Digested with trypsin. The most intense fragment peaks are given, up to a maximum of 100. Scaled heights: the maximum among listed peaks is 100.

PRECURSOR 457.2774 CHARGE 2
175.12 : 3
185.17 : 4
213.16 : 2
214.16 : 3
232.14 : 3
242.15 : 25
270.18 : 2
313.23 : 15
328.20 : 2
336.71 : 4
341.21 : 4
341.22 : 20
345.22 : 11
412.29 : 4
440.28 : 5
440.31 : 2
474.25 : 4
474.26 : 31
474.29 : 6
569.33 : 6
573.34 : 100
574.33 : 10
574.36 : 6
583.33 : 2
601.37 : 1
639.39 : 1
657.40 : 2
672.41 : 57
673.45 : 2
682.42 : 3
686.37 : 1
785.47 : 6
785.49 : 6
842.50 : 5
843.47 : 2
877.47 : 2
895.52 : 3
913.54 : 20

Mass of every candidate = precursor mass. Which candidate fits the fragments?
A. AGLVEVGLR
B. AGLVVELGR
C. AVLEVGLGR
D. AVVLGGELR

B

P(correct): 99%
Assignments: y5 (573.34), y6 (672.41), y4 (474.26), b3 (242.15), b4 (341.22), a4 (313.23), y3 (345.22), b6 (569.33), y7 (785.49), b5 (440.28), y8 (842.50), y6 2+ (336.71), a5 (412.29), y2 (232.14), a3 (214.16), y1 (175.12), b7 (682.42), y3-NH3 (328.20), int(GLV) (270.18)